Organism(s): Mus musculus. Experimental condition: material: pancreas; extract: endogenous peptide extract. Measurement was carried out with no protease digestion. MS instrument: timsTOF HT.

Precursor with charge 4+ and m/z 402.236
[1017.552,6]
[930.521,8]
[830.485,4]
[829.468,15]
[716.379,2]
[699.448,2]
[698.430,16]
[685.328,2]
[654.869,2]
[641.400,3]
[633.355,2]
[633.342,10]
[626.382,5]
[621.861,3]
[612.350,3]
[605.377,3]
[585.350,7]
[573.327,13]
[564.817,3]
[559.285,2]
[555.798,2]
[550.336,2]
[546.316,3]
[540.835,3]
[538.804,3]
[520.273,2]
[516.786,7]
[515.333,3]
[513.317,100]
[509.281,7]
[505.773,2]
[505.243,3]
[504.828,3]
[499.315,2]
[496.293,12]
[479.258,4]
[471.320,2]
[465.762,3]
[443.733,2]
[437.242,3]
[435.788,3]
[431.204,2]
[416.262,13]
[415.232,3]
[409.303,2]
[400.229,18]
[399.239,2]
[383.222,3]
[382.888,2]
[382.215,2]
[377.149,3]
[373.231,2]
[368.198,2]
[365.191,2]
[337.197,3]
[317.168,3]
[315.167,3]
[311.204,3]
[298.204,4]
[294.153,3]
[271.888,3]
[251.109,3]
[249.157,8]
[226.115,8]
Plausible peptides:
- ALYIKSTMGKPQRL (0.99)
Elemental formula: C72H124N20O19S
Monoisotopic mass: 1604.9072 Da
Protein match: Large ribosomal subunit protein uL1 (Rpl10a, P53026)
Species: Mus musculus
Measured neutral mass: 1604.915 Da
Order not shown by the fragments: A1-I4, Q12-L14
Labelled peaks:
[1017.552,6] (y9)
[930.521,8] (y8)
[830.485,4] (?)
[829.468,15] (y7)
[716.379,2] (?)
[699.448,2] (?)
[698.430,16] (y6)
[685.328,2] (?)
[654.869,2] (?)
[641.400,3] (y5)
[633.355,2] (?)
[633.342,10] (?)
[626.382,5] (?)
[621.861,3] (?)
[612.350,3] (?)
[605.377,3] (?)
[585.350,7] (?)
[573.327,13] (y10++)
[564.817,3] (y10-NH3++)
[559.285,2] (?)
[555.798,2] (?)
[550.336,2] (?)
[546.316,3] (?)
[540.835,3] (?)
[538.804,3] (b10-NH3++)
[520.273,2] (?)
[516.786,7] (?)
[515.333,3] (?)
[513.317,100] (y4)
[509.281,7] (y9++)
[505.773,2] (?)
[505.243,3] (?)
[504.828,3] (?)
[499.315,2] (?)
[496.293,12] (y4-NH3)
[479.258,4] (?)
[471.320,2] (?)
[465.762,3] (y8++)
[443.733,2] (?)
[437.242,3] (?)
[435.788,3] (?)
[431.204,2] (?)
[416.262,13] (y3)
[415.232,3] (y7++)
[409.303,2] (?)
[400.229,18] (?)
[399.239,2] (y3-NH3)
[383.222,3] (?)
[382.888,2] (?)
[382.215,2] (?)
[377.149,3] (internal STMG)
[373.231,2] (?)
[368.198,2] (?)
[365.191,2] (?)
[337.197,3] (?)
[317.168,3] (?)
[315.167,3] (?)
[311.204,3] (?)
[298.204,4] (?)
[294.153,3] (?)
[271.888,3] (?)
[251.109,3] (?)
[249.157,8] (?)
[226.115,8] (?)